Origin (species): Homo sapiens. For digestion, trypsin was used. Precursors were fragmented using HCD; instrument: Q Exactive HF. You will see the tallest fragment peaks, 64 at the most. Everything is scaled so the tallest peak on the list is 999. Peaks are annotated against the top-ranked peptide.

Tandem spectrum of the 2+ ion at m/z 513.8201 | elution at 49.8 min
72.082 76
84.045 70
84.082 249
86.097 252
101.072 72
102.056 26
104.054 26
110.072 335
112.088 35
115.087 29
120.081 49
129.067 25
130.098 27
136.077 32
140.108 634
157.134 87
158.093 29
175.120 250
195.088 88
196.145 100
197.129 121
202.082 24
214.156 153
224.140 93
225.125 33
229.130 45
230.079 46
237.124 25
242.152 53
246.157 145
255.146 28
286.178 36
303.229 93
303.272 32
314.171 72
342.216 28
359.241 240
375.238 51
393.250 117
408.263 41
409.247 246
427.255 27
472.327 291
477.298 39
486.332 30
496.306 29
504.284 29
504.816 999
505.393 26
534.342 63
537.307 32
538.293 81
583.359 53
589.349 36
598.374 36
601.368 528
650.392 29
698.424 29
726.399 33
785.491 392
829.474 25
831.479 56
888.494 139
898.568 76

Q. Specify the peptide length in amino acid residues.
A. A total of 8 residues.

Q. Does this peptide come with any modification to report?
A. The answer is yes: propionylation on K3.

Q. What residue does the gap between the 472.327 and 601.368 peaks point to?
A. Gap: 129.041 | Match: glutamate (E) | Residue mass: 129.043

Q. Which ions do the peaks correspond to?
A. 175.120 = y(1) +R; 246.157 = y(2) +A; 359.241 = y(3) +L; 472.327 = y(4) +I; 601.368 = y(5) +E; 785.491 = y(6) +K(+56.03); 393.250 = y(6)++; 898.568 = y(7) +L; 242.152 = b(2) +QL; 158.093 = y(1)-NH3; 229.130 = y(2)-NH3; 342.216 = y(3)-NH3; 583.359 = y(5)-H2O; 224.140 = b(2)-H2O; 225.125 = b(2)-NH3; 408.263 = b(3)-H2O; 409.247 = b(3)-NH3; 537.307 = b(4)-H2O; 538.293 = b(4)-NH3; 650.392 = b(5)-H2O; 101.072 = a(1); 214.156 = a(2); 504.816 = precursor-H2O++; 286.178 = int(K(+56.03)E-CO); 314.171 = int(K(+56.03)E); 427.255 = int(LK(+56.03)E); 84.045 = immonium E-H2O; 86.097 = immonium L/I; 102.056 = immonium E; 112.088 = immonium R-NH3

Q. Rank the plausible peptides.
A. QLK(+56.03)EILAR 0.90

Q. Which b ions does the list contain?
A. b2.

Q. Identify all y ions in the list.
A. y1, y2, y3, y4, y5, y6 and y7.

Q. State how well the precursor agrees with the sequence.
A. Using the theoretical m/z of 513.8189, one obtains an error of +2.3 ppm.

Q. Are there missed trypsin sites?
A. No missed cleavages.